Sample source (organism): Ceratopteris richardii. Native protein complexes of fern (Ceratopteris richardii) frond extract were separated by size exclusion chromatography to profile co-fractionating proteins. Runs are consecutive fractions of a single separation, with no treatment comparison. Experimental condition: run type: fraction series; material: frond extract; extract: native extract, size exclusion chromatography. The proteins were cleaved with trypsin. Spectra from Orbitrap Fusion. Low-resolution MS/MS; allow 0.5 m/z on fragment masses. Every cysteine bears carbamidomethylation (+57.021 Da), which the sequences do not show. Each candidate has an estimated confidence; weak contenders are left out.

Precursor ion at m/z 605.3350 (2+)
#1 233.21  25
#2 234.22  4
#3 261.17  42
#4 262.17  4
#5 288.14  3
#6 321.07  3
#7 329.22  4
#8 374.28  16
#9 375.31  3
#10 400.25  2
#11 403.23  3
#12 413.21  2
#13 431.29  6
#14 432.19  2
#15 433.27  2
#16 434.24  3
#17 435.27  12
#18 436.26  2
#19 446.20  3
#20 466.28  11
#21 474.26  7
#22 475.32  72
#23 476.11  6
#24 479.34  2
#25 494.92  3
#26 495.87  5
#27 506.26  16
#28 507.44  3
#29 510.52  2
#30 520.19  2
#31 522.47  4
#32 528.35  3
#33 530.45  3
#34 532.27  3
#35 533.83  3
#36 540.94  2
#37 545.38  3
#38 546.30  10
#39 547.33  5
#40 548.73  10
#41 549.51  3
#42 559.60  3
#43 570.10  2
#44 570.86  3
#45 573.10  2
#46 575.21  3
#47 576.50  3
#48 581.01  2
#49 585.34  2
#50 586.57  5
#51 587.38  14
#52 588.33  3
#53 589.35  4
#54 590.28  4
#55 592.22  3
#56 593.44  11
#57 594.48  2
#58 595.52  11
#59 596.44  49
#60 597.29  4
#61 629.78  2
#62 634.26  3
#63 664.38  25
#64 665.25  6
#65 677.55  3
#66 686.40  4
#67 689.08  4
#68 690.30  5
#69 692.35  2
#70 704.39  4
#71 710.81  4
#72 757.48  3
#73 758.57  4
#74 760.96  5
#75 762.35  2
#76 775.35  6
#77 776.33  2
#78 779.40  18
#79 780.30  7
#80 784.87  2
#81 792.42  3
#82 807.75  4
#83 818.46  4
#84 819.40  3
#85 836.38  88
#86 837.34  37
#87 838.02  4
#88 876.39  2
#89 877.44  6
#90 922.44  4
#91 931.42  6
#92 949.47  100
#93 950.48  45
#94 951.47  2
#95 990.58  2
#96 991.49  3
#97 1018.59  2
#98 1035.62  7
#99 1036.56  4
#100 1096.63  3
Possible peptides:
  LFIGDGTAFLR	secure, 99%
Modified residues: none
Elemental formula: C57H88N14O15
Precursor error: +0.1 ppm
Matched peaks:
a2 233.21
b2 261.17
y2 288.14
b3 374.28
b3 isotope 375.31
a4 403.23
b4-H2O 413.21
b4 431.29
b4 isotope 432.19
y3 435.27
y3 isotope 436.26
y9-H2O 2+ 466.28
y9 2+ 475.32
y4 506.26
y4 isotope 507.44
b5-H2O 528.35
b5 546.30
b5 isotope 547.33
y10 2+ 548.73
b6-H2O 585.34
y5-H2O 589.35
parent-H2O 2+ 596.44
y6 664.38
y6 isotope 665.25
b7-H2O 686.40
b7 704.39
b8-H2O 757.48
y7-NH3 762.35
b8 775.35
b8 isotope 776.33
y7 779.40
y7 isotope 780.30
y8-H2O 818.46
y8 836.38
y8 isotope 837.34
b9 922.44
y9 949.47
y9 isotope 950.48
b10 1035.62
b10 isotope 1036.56
y10 1096.63